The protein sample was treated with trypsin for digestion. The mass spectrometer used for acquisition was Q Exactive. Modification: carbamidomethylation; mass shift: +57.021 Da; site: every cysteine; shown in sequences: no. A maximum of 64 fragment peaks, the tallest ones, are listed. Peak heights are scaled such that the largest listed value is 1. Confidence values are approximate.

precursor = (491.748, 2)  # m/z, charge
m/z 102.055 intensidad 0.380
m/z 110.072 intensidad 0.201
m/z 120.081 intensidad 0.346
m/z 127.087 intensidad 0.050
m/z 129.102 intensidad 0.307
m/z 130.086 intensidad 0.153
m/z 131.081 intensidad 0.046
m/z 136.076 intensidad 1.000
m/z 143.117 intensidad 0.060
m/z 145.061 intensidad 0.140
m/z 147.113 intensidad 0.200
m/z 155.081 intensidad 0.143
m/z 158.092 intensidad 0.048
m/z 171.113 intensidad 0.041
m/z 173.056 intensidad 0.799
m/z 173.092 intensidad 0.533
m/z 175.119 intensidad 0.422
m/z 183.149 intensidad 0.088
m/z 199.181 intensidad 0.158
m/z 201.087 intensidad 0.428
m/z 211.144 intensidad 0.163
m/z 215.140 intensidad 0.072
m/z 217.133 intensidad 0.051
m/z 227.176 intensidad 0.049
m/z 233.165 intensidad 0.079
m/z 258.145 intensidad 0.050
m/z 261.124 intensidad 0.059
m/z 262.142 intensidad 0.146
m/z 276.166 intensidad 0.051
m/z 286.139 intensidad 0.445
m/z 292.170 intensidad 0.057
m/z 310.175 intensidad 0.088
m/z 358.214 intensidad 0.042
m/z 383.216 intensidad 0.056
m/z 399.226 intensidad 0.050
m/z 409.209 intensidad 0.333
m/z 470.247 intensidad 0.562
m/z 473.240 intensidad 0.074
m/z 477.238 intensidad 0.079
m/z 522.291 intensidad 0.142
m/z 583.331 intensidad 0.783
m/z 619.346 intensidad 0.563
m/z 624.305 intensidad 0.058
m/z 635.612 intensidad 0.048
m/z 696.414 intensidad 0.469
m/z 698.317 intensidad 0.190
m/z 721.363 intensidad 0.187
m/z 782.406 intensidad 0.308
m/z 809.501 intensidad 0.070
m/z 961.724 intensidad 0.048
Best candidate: AEYPIFDK
Confidence: 99%
Runners-up: none
Modified residues: none | Elemental formula: C47H67N9O14 | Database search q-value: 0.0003 | Source protein: Glutathione peroxidase (SHCRBa_048_E15_F_160, A0A059Q2U8) | Measured neutral mass: 981.481 Da | Order taken from the database: A1-E2
Peak assignments: 136.076 imm(Y); 619.346 y5; 173.092 a2; 201.087 b2; 102.055 imm(E); 120.081 imm(F); 409.209 y3; 782.406 y6; 129.102 y1-H2O; 147.113 y1; 721.363 b6; 211.144 internal-PI; 130.086 y1-NH3; 262.142 y2; 522.291 y4; 183.149 internal-PI-CO; 310.175 y5 2+; 473.240 internal-PIFD; 261.124 internal-YP; 358.214 internal-PIF